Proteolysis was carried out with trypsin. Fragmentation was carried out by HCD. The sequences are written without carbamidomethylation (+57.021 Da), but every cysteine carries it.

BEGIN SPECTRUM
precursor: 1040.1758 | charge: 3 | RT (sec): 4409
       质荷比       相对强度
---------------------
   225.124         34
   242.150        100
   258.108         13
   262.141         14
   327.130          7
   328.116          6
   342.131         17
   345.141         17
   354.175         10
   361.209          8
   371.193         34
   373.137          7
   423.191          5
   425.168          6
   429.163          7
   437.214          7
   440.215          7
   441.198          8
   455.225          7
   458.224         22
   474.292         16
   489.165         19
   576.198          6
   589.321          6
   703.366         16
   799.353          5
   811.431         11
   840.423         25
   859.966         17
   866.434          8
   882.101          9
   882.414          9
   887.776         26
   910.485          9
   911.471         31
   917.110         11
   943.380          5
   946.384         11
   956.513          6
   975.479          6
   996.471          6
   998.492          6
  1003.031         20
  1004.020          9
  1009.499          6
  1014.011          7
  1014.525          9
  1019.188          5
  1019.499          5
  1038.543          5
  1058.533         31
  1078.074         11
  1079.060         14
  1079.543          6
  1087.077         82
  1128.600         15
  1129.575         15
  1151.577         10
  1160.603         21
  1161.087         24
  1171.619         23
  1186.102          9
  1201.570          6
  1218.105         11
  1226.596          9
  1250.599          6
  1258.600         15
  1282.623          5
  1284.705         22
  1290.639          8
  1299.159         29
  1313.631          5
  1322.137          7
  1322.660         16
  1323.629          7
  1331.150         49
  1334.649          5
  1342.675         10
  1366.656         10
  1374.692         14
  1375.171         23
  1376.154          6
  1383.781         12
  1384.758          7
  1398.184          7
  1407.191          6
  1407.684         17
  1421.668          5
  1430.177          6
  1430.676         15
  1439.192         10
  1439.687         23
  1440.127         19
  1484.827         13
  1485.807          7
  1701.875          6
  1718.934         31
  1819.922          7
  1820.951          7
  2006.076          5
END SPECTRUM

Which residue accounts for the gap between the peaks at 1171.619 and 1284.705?
Taking the difference yields 113.086, in agreement with leucine or isoleucine (L/I), residue mass 113.084.

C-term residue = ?
That is lysine (K).

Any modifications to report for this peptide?
Yep: oxidation on M8.

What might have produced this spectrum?
LQESPEDM(+15.99)PAGQTPHTVILFAHNDLVDK (0.99)

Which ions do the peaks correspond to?
262.14: y2
361.21: y3
474.29: y4
589.32: y5
703.37: y6
840.42: y7
911.47: y8
1058.53: y9
1171.62: y10
1284.71: y11
1383.78: y12
1484.83: y13
811.43: y14^2
1718.93: y15
859.97: y15^2
910.49: y16^2
1003.03: y18^2
1038.54: y19^2
1087.08: y20^2
1160.60: y21^2
1218.11: y22^2
1282.62: y23^2
1331.15: y24^2
1374.69: y25^2
1439.19: y26^2
242.15: b2
371.19: b3
458.22: b4
799.35: b7
946.38: b8
1701.88: y15-NH3
1078.07: y20-H2O^2
1128.60: y21-CH4SO^2
1151.58: y21-H2O^2
1186.10: y22-CH4SO^2
1299.16: y24-CH4SO^2
1322.14: y24-H2O^2
1322.66: y24-NH3^2
1342.68: y25-CH4SO^2
1407.19: y26-CH4SO^2
1430.18: y26-H2O^2
1430.68: y26-NH3^2
225.12: b2-NH3
440.22: b4-H2O
441.20: b4-NH3
258.11: internal QE
327.13: internal QES-H2O
342.13: internal PED
345.14: internal QES
429.16: internal SPED
437.21: internal TPHT
455.23: internal PAGQT
489.17: internal PEDM(+15.99)
1407.68: y26-CH4SO^2 M+1
1439.69: y26^2 M+1

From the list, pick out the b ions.
b2, b3, b4, b7 and b8.